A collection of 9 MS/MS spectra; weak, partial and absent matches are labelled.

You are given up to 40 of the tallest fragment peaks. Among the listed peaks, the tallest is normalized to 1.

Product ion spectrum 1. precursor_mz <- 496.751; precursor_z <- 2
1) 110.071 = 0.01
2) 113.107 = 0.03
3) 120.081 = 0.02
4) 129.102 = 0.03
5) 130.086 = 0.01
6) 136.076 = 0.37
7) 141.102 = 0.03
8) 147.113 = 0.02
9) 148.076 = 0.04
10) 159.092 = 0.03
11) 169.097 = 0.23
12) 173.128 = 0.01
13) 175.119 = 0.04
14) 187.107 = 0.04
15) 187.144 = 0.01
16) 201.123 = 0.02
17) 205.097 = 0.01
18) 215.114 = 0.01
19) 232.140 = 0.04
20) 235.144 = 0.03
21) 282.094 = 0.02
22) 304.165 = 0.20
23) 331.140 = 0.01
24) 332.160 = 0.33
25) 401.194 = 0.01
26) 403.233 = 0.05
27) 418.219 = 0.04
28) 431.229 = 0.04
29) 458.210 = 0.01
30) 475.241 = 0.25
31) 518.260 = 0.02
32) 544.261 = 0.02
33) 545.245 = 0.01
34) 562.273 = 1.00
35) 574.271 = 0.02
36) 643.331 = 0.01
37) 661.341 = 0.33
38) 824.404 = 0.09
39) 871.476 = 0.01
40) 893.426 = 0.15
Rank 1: unassigned

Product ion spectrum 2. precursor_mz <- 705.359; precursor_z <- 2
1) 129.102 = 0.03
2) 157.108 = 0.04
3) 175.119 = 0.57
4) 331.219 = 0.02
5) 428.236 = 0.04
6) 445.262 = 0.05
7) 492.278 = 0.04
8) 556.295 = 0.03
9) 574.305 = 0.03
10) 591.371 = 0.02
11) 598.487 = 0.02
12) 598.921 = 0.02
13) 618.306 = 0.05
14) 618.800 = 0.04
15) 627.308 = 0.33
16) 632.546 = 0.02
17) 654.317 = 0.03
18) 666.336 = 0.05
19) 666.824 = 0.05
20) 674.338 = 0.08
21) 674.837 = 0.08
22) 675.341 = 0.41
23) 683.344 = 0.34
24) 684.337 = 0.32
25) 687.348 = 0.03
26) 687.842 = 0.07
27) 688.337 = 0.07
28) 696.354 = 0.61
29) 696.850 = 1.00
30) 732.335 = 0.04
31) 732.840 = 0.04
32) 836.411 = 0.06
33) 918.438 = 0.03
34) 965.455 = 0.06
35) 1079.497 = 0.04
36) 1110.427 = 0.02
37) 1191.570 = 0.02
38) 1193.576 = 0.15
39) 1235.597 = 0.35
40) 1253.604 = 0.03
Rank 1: IKVENTEENRR with a sodium ion in place of a proton (+21.982 Da) (unlocalised) - 90%
Fragment ions: 157.108 -> y1-H2O | 175.119 -> y1 | 331.219 -> y2 | 428.236 -> y3-NH3 | 445.262 -> y3 | 492.278 -> b4 | 556.295 -> y4-H2O | 574.305 -> y4 | 618.306 -> b10(2+) | 696.354 -> prec-H2O(2+) | 696.850 -> prec-NH3(2+) | 836.411 -> b7 | 918.438 -> y7 | 965.455 -> b8 | 1079.497 -> b9 | 1235.597 -> b10

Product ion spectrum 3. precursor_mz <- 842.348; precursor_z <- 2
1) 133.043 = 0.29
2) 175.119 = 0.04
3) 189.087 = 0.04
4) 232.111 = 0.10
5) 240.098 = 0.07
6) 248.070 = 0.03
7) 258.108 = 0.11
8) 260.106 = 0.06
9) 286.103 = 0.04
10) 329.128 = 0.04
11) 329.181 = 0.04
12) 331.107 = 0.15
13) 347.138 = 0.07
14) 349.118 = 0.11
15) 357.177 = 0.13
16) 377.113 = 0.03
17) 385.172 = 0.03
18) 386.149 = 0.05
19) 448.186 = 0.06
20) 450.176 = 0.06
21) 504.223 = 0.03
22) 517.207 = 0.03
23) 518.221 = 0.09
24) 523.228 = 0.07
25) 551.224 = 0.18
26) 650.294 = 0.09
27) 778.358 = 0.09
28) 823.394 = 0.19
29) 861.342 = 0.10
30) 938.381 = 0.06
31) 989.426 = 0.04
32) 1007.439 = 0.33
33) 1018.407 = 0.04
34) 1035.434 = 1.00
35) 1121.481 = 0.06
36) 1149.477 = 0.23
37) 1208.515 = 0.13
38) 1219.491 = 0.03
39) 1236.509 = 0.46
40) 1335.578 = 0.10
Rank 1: TSC(cam)VSNPC(cam)QVTC(cam)S(fo)R - 85%
Chemical formula: C63H106N22O26S3
Backbone bonds with an ion: 11 of 13
Fragment ions: 133.043 -> immonium C(cam) | 175.119 -> y1 | 189.087 -> b2 | 232.111 -> int. C(cam)V-CO | 248.070 -> int. SC(cam) | 260.106 -> int. C(cam)V | 329.128 -> int. SC(cam)V-H2O | 329.181 -> int. QVT | 331.107 -> b3-H2O | 347.138 -> int. SC(cam)V | 349.118 -> b3 | 377.113 -> int. TC(cam)S(fo) | 386.149 -> int. PC(cam)Q | 448.186 -> b4 | 450.176 -> y3 | 517.207 -> b5-H2O | 518.221 -> y8(2+) | 551.224 -> y4 | 650.294 -> y5 | 778.358 -> y6 | 938.381 -> y7 | 1018.407 -> y8-NH3 | 1035.434 -> y8 | 1149.477 -> y9 | 1219.491 -> y10-NH3 | 1236.509 -> y10 | 1335.578 -> y11

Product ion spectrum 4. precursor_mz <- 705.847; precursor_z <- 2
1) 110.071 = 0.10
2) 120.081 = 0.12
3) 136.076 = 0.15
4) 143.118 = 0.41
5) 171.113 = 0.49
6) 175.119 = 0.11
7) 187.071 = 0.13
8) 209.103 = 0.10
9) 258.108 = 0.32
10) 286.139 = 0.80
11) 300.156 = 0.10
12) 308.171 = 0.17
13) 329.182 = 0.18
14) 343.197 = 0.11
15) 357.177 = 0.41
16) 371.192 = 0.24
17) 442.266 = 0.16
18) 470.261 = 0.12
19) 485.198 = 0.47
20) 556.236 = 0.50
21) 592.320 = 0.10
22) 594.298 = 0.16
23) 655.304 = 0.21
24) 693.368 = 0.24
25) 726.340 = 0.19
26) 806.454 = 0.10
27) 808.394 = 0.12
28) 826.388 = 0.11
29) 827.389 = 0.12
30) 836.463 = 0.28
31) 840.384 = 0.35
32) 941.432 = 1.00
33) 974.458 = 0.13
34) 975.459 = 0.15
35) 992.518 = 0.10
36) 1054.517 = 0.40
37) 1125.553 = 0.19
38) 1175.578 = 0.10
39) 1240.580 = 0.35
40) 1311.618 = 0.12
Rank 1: VADALTNAVAHVDD - 99%
Chemical formula: C59H95N17O23
Backbone bonds with an ion: 10 of 13
Fragment ions: 110.071 -> immonium H | 143.118 -> a2 | 171.113 -> b2 | 187.071 -> int. AD | 209.103 -> int. AH | 258.108 -> int. ADA | 286.139 -> b3 | 300.156 -> int. DAL | 308.171 -> int. VAH | 329.182 -> a4 | 357.177 -> b4 | 371.192 -> int. ADAL | 442.266 -> a5 | 470.261 -> b5 | 485.198 -> y4 | 556.236 -> y5 | 655.304 -> y6 | 726.340 -> y7 | 840.384 -> y8 | 941.432 -> y9 | 1054.517 -> y10 | 1125.553 -> y11 | 1240.580 -> y12 | 1311.618 -> y13

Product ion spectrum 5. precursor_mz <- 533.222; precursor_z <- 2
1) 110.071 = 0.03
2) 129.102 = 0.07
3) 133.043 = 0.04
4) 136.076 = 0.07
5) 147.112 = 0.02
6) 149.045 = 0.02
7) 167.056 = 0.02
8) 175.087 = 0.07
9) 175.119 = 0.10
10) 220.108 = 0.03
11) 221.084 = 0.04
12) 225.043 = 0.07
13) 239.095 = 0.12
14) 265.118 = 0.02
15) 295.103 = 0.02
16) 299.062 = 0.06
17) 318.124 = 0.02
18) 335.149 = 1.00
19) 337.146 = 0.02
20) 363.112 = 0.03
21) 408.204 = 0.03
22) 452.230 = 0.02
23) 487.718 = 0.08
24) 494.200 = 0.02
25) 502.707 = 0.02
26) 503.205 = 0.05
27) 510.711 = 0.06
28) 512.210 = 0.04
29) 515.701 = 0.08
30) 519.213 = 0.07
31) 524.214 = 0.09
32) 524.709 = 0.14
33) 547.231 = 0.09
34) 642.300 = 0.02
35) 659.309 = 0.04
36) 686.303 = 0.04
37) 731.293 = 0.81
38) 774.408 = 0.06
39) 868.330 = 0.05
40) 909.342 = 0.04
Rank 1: W(ox)C(cam)RPDC(cam)R - 90%
Chemical formula: C42H64N16O13S2
Backbone bonds with an ion: 4 of 6
Fragment ions: 133.043 -> immonium C(cam) | 175.087 -> a1 | 175.119 -> y1 | 318.124 -> y2-NH3 | 335.149 -> y2 | 363.112 -> b2 | 519.213 -> b3 | 524.214 -> prec-H2O(2+) | 524.709 -> prec-NH3(2+) | 547.231 -> y4 | 686.303 -> y5-NH3 | 731.293 -> b5

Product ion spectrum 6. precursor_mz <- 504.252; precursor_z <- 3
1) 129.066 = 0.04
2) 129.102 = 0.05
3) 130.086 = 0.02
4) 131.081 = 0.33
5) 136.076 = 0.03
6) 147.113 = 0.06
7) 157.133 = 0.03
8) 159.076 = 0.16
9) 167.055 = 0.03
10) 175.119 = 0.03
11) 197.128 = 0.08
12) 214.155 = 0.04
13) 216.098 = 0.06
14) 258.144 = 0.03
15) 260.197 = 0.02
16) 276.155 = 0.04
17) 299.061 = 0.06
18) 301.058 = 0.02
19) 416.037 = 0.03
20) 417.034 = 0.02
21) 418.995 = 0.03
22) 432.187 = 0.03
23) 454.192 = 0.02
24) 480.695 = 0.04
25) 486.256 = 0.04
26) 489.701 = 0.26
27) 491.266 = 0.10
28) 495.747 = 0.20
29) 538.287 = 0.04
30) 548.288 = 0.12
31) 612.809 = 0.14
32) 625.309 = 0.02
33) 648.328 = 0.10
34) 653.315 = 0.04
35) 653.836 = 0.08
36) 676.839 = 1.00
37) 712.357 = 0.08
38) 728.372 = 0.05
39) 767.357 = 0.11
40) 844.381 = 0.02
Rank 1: SAGAENPRPFS(fo)PPR - 80%
Fragment ions: 129.066 -> int. AG | 131.081 -> a2 | 159.076 -> b2 | 175.119 -> y1 | 216.098 -> b3 | 491.266 -> y8(2+) | 548.288 -> y9(2+) | 612.809 -> y10(2+) | 648.328 -> y11(2+) | 676.839 -> y12(2+) | 712.357 -> y13(2+) | 728.372 -> y6

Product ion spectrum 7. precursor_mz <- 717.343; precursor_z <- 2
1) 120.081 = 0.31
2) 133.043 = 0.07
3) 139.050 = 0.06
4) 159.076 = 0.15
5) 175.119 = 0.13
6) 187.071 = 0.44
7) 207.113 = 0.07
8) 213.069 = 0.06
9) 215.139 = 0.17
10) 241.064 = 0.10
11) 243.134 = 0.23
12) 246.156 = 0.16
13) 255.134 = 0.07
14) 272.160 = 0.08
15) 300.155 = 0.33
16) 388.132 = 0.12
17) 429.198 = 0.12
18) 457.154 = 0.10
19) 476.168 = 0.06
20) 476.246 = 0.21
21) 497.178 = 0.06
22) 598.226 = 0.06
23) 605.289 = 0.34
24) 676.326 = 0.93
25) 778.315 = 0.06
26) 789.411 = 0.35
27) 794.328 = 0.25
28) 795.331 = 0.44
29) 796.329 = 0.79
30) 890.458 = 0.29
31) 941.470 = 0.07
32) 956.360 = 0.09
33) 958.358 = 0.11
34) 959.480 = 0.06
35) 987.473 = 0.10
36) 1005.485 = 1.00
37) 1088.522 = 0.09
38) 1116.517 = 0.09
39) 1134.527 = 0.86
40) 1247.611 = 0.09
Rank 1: DALES(fo)TLAETEAR - 90%
Chemical formula: C58H96N16O26
Backbone bonds with an ion: 10 of 12
Fragment ions: 159.076 -> a2 | 175.119 -> y1 | 187.071 -> b2 | 215.139 -> int. TL | 243.134 -> int. LE | 246.156 -> y2 | 272.160 -> a3 | 300.155 -> b3 | 429.198 -> b4 | 476.246 -> y4 | 605.289 -> y5 | 676.326 -> y6 | 789.411 -> y7 | 890.458 -> y8 | 987.473 -> y9-H2O | 1005.485 -> y9 | 1116.517 -> y10-H2O | 1134.527 -> y10 | 1247.611 -> y11

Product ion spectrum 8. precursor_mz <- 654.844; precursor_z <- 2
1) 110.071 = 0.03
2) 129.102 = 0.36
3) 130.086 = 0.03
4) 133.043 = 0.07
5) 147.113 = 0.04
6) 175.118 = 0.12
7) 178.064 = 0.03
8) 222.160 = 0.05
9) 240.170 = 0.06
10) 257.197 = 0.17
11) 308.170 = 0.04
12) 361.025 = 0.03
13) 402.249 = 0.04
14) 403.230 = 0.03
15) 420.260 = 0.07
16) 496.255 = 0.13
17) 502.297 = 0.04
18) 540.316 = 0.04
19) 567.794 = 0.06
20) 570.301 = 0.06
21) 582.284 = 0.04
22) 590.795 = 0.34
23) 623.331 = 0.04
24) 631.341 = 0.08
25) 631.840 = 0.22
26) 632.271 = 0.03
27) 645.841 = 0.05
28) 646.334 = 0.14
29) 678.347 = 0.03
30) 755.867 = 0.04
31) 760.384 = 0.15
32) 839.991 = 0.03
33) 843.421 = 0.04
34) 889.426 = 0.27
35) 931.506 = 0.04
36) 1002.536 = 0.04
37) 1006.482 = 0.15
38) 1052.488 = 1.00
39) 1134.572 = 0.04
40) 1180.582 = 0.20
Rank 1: KKYEEEVS(fo)LR - 85%
Chemical formula: C57H93N15O20
Backbone bonds with an ion: 8 of 9
Fragment ions: 175.118 -> y1 | 240.170 -> b2-NH3 | 257.197 -> b2 | 402.249 -> b3-H2O | 403.230 -> y3 | 420.260 -> b3 | 502.297 -> y4 | 582.284 -> y9-NH3(2+) | 590.795 -> y9(2+) | 631.341 -> y5 | 645.841 -> prec-H2O(2+) | 646.334 -> prec-NH3(2+) | 678.347 -> b5 | 760.384 -> y6 | 889.426 -> y7 | 1052.488 -> y8 | 1134.572 -> b9 | 1180.582 -> y9

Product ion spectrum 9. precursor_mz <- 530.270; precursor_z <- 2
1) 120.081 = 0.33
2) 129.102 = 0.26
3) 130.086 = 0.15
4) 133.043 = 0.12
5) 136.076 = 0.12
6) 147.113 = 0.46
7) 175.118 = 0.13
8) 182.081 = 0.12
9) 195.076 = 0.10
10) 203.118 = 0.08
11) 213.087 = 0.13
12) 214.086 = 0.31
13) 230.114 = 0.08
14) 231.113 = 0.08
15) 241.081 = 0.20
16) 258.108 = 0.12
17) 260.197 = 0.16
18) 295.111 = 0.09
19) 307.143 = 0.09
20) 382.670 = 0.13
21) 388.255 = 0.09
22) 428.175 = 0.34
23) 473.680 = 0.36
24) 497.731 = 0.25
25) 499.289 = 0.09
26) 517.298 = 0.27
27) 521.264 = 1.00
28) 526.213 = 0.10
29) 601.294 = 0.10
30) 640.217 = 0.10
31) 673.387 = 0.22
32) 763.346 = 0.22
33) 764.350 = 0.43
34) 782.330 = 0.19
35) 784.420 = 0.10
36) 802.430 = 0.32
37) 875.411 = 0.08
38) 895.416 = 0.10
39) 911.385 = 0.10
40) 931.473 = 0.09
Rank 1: QEEK(fo)EQIK - 90%
Chemical formula: C44H74N12O18
Backbone bonds with an ion: 7 of 7
Fragment ions: 129.102 -> y1-H2O | 130.086 -> y1-NH3 | 147.113 -> y1 | 230.114 -> a2 | 241.081 -> b2-NH3 | 258.108 -> b2 | 260.197 -> y2 | 388.255 -> y3 | 499.289 -> y4-H2O | 517.298 -> y4 | 521.264 -> prec-H2O(2+) | 526.213 -> b4-NH3 | 673.387 -> y5 | 782.330 -> b6-H2O | 784.420 -> y6-H2O | 802.430 -> y6 | 895.416 -> b7-H2O | 931.473 -> y7

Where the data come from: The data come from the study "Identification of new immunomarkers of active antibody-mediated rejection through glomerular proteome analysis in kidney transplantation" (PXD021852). Sample source (organism): Homo sapiens. Proteins were cut into peptides with trypsin. Acquired on Orbitrap Fusion Lumos.